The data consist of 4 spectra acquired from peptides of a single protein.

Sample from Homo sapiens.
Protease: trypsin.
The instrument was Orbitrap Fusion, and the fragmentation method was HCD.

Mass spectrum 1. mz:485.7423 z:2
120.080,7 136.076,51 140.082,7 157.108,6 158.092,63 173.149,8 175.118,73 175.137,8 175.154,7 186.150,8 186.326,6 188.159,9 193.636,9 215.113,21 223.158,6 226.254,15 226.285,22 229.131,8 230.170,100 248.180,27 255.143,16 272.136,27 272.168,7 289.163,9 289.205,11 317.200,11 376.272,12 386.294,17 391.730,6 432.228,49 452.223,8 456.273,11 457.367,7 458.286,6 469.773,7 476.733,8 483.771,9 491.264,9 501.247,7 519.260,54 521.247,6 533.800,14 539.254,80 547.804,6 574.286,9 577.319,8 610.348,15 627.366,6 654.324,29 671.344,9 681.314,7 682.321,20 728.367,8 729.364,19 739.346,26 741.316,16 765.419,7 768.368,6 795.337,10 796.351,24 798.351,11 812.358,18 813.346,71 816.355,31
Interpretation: [TMT6plex]-SDSYGGR
Match confidence: very strong, 99%
Also possible: none
Fragment annotation:
Y immonium 136.076
y1-H2O 157.108
y1-NH3 158.092
y1 175.118
y2-NH3 215.113
intact tag 230.170
y3-NH3 272.136
y3 289.163
a1 289.205
b1 317.200
b2 432.228
y4 452.223
precursor-H2O++ 476.733
a3 491.264
b3-H2O 501.247
b3 519.260
y5-H2O 521.247
y5 539.254
a4 654.324
b4 682.321
b5 739.346

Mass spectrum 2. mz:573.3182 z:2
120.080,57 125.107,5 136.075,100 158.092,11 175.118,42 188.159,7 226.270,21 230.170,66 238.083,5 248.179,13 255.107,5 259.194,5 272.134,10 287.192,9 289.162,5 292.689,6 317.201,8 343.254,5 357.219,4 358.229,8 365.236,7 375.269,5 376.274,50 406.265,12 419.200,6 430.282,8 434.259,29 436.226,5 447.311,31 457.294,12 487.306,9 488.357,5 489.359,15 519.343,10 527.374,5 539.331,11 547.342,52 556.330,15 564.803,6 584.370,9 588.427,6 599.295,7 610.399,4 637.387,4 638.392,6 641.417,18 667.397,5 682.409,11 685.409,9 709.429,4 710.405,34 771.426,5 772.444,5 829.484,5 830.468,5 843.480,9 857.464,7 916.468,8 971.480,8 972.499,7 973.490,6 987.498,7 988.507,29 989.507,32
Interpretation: [TMT6plex]-GFLYFNR
Match confidence: very strong, 99%
Also possible: none
Fragment annotation:
F immonium 120.080
Y immonium 136.075
y1-NH3 158.092
y1 175.118
intact tag 230.170
a1 259.194
y2-NH3 272.134
b1 287.192
y2 289.162
a2 406.265
y3-NH3 419.200
b2 434.259
y3 436.226
a3 519.343
b3 547.342
precursor-NH3++ 564.803
y4 599.295
a4 682.409
b4 710.405
a5 829.484
b5 857.464

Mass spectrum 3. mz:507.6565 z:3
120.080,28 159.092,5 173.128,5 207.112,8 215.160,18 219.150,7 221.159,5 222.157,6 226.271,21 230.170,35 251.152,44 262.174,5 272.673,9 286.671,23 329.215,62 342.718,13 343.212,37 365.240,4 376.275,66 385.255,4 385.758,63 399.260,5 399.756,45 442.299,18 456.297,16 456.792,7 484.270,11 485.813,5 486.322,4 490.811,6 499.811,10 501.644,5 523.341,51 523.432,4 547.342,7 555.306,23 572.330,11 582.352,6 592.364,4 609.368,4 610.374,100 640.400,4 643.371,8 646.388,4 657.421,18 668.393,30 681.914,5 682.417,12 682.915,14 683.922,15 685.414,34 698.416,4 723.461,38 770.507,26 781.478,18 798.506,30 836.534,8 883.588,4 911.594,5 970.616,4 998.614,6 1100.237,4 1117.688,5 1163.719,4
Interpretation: [TMT6plex]-RDALLLSFK[TMT6plex]
Match confidence: very strong, 99%
Also possible: none
Fragment annotation:
F immonium 120.080
intact tag 230.170
b2++ 251.152
y2++ 262.174
b3++ 286.671
b4++ 343.212
y1 376.275
b5++ 399.756
b6++ 456.297
b2-NH3 484.270
b7-H2O++ 490.811
b7++ 499.811
y2 523.341
b3-NH3 555.306
b3 572.330
y3-H2O 592.364
y3 610.374
a4 657.421
b4-NH3 668.393
b4 685.414
y4 723.461
a5 770.507
b5-NH3 781.478
b5 798.506
y5 836.534
a6 883.588
b6 911.594
a7 970.616
b7 998.614
y8-H2O 1117.688

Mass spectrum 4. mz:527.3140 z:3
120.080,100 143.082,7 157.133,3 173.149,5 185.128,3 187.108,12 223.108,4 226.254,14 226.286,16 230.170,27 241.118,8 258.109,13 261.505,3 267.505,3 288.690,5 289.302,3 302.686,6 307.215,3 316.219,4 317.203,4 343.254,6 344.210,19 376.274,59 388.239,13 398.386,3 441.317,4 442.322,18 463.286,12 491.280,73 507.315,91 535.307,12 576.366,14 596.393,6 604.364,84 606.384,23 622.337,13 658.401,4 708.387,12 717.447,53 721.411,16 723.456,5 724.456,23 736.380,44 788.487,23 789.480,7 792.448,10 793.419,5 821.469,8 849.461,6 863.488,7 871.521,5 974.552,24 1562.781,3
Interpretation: [TMT6plex]-NFILAADVMK[TMT6plex]
Match confidence: very strong, 99%
Also possible: none
Fragment annotation:
F immonium 120.080
int. AA 143.082
int. LA-CO 157.133
int. LA 185.128
intact tag 230.170
int. AAD 258.109
a1 316.219
b1 344.210
y1 376.274
a2 463.286
b2 491.280
y2 507.315
a3 576.366
b3 604.364
y3 606.384
b4 717.447
y4 721.411
b5 788.487
y5 792.448
y6 863.488
b7 974.552

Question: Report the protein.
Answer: Cleavage and polyadenylation specificity factor subunit 1 (CPSF1, Q10570).

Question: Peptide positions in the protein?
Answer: RDALLLSFK (91-99), SDSYGGR (672-678), GFLYFNR (986-992), NFILAADVMK (1220-1229).

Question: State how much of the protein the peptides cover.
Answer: They account for 33 of the protein's 1443 residues (2%).